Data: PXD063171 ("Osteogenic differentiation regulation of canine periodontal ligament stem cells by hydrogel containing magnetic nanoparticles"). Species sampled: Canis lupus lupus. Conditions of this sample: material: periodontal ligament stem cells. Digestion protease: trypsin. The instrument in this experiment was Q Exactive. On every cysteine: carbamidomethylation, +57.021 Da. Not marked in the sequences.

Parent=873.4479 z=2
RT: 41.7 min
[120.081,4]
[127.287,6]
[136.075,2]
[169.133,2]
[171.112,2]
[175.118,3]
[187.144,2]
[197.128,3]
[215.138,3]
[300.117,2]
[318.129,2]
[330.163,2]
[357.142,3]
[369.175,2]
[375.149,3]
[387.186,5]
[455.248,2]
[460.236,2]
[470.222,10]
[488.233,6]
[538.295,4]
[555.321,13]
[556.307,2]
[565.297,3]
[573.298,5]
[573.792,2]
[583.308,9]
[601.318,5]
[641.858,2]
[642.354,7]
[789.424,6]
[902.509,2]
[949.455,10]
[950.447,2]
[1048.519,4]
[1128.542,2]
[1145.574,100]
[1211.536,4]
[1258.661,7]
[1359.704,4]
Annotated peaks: 175.118: y1, 555.321: y5, 642.354: y6, 789.424: y7, 949.455: y8, 1048.519: y9, 1145.574: y10, 573.298: y10++, 1258.661: y11, 1359.704: y12, 171.112: b2, 387.186: b4, 488.233: b5, 601.318: b6, 538.295: y5-NH3, 1128.542: y10-NH3, 369.175: b4-H2O, 470.222: b5-H2O, 583.308: b6-H2O, 460.236: a5, 169.133: int PV-CO, 187.144: int TL-CO, 197.128: int PV, 215.138: int TL, 300.117: int TDT-H2O, 318.129: int TDT, 330.163: int DTL, 375.149: int GTDT, 120.081: F immonium
Sequence: LGTDTLPVCFSPPSVR
Probability: 0.99
Modifications: only the fixed ones | Chemical formula: C77H124N20O24S | Mass error: -0.3 ppm | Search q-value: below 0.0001 | Observed mass: 1744.881 Da